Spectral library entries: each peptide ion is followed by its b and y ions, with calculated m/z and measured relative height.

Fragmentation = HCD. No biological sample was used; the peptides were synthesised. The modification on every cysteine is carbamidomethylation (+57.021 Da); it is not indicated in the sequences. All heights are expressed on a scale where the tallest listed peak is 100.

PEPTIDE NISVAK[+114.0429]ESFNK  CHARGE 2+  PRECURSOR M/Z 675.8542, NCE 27
147.113[4] y_1
228.134[47] b_2
261.156[7] y_2
315.166[10] b_3
408.224[5] y_3
414.235[2] b_4
469.241[6] y_7^2
485.272[3] b_5
495.256[12] y_4
518.775[3] y_8^2
562.291[26] y_9^2
618.833[16] y_10^2
624.299[16] y_5
727.410[3] b_6
856.452[2] b_7
866.437[19] y_6
937.474[51] y_7
943.484[1] b_8
1036.542[24] y_8
1090.553[1] b_9
1123.574[100] y_9
1204.596[1] b_10

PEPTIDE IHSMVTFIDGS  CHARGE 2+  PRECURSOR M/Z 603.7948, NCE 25
106.050[19] y_1
163.071[32] y_2
251.150[15] b_2
278.098[35] y_3
335.173[3] b_6^2
338.182[5] b_3
391.182[15] y_4
408.707[14] b_7^2
465.249[12] b_8^2
469.223[9] b_4
522.763[12] b_9^2
538.251[13] y_5
551.273[6] b_10^2
568.291[36] b_5
639.298[7] y_6
669.339[27] b_6
816.407[100] b_7
929.491[72] b_8
1044.518[35] b_9
1101.540[6] b_10

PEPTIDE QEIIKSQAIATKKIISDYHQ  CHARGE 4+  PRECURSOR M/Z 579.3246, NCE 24
147.076[100] y_1
258.108[11] b_2
447.199[11] y_3
566.311[6] y_9^2
568.309[11] y_15^3
611.007[17] y_16^3
616.835[11] y_10^2
648.702[22] y_17^3
649.258[11] y_5
652.354[44] y_11^2
686.397[33] y_18^3
708.896[11] y_12^2
723.407[28] b_19^3
729.411[11] y_19^3
744.414[6] y_13^2
762.342[11] y_6

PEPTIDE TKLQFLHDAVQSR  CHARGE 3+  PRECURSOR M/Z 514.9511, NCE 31
175.119[19] y_1
230.150[20] b_2
343.234[8] b_3
390.210[14] y_3
406.704[32] y_7^2
434.756[6] b_7^2
463.246[6] y_8^2
471.293[20] b_4
489.278[15] y_4
492.269[10] b_8^2
536.780[27] y_9^2
560.315[26] y_5
600.810[21] y_10^2
657.352[100] y_11^2
675.342[53] y_6
721.399[10] y_12^2
812.401[38] y_7
925.485[14] y_8
1072.553[20] y_9

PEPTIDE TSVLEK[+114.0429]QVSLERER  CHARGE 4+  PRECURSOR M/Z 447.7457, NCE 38
175.119[37] y_1
189.087[36] b_2
230.635[10] y_3^2
288.155[8] b_3
304.162[11] y_2
351.698[5] y_5^2
395.214[60] y_6^2
444.749[83] y_7^2
460.263[11] y_3
500.942[4] y_11^3
508.778[81] y_8^2
589.305[4] y_4
629.847[62] y_9^2
694.368[100] y_10^2
742.907[5] b_12^2
750.910[65] y_11^2
789.421[12] y_6
800.444[2] y_12^2
888.490[5] y_7
1016.548[4] y_8

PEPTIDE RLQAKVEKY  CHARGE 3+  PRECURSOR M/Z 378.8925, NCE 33
182.081[98] y_1
199.629[7] b_3^2
270.192[59] b_2
310.176[89] y_2
348.729[32] b_6^2
398.251[78] b_3
413.251[19] b_7^2
439.219[18] y_3
469.288[100] b_4
477.298[18] b_8^2
538.287[18] y_4
597.383[90] b_5
666.382[7] y_5
696.452[24] b_6
825.494[34] b_7

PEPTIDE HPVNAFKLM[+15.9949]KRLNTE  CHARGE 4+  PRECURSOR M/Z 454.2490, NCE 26
148.060[100] y_1
235.119[12] b_2
249.108[19] y_2
334.187[6] b_3
448.230[19] b_4
484.615[6] b_12^3
510.779[12] y_8^2
519.267[19] b_5
522.629[44] b_13^3
556.312[88] b_14^3
559.643[100] y_14^3
574.826[25] y_9^2
648.361[12] y_10^2
666.336[6] b_6
683.879[6] y_11^2
740.901[19] y_12^2

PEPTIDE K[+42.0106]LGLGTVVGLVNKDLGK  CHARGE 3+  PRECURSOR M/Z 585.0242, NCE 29
147.113[6] y_1
171.113[5] b_3^2
204.134[11] y_2
284.197[30] b_2
317.218[36] y_3
341.218[29] b_3
432.245[6] y_4
454.302[3] b_4
472.282[10] y_9^2
521.816[6] y_10^2
612.372[5] b_6
650.385[24] y_13^2
674.383[15] y_6
706.927[10] y_14^2
711.440[10] b_7
718.927[4] b_14^2
735.438[100] y_15^2
773.452[20] y_7
791.980[17] y_16^2
886.536[5] y_8
943.557[45] y_9
1042.625[24] y_10
1141.694[4] y_11